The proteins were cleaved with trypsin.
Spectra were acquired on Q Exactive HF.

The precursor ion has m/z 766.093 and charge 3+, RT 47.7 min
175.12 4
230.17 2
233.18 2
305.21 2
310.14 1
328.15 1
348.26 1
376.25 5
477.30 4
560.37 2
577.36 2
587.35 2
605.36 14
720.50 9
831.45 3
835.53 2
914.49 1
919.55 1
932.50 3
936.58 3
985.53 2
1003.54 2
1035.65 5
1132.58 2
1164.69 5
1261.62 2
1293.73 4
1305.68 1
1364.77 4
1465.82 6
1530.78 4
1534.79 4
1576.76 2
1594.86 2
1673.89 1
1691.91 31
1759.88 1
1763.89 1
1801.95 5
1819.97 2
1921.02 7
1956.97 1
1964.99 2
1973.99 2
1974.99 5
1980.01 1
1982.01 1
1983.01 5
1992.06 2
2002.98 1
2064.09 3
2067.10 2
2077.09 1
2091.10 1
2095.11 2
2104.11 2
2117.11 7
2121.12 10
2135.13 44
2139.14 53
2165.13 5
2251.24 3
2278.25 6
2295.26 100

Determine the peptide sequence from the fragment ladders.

The precursor at m/z 766.093, charge 3+, has a neutral mass of 2295.257 Da.

In the y series, reading runs from the C-terminus and begins at water plus a proton (19.018):
y1 175.12: +156.10 = R
y3 720.50: +545.38 = a gap that may be K(+304.21) + L/I (this step gives no order)
y4 835.53: +115.03 = D
y5 936.58: +101.05 = T
y6 1035.65: +99.07 = V
y7 1164.69: +129.04 = E
y8 1293.73: +129.04 = E
y9 1364.77: +71.04 = A
y10 1465.82: +101.05 = T
y11 1594.86: +129.04 = E
y12 1691.91: +97.05 = P
y13 1819.97: +128.06 = Q
y14 1921.02: +101.05 = T
The whole peptide (MH+) lies 375.24 above the last y ion, matching A with the terminal +304.21

b series | from N-terminus | start H+ (1.007):
b1 376.25: +375.24 = A with the terminal +304.21
b2 477.30: +101.05 = T
b3 605.36: +128.06 = Q
b5 831.45: +226.09 = a gap that may be E + P (this step gives no order)
b6 932.50: +101.05 = T
b7 1003.54: +71.04 = A
b8 1132.58: +129.04 = E
b9 1261.62: +129.04 = E
b? 1576.76: +315.14 = a gap that may be E + W (this step gives no order)
How far from the last b ion to MH+ minus water? 701.49 = a gap, not read here

From these steps alone: (tmtpro)-ATQPETAEEVTD[545.38 Da]R.

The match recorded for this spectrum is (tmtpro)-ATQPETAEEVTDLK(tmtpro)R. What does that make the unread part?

545.38 Da is LK(tmtpro), whose residues add up to 545.386.
The whole peptide comes to 2295.257 Da, against 2295.257 measured.

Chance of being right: 99%
Annotation:
1691.91	y12
605.36	b3
720.50	y3
1921.02	y14
1465.82	y10
376.25	b1
1035.65	y6
1164.69	y7
1801.95	y13-18
1364.77	y9
1293.73	y8
175.12	y1
477.30	b2
936.58	y5
831.45	b5
932.50	b6
1003.54	b7
985.53	b7-18
1819.97	y13
1132.58	b8
1594.86	y11
577.36	a3
1576.76	b12
835.53	y4
587.35	b3-18
305.21	tag ion
1261.62	b9
328.15	int PET
1673.89	y12-18
914.49	b6-18
348.26	a1
919.55	y5-17
310.14	int PET-18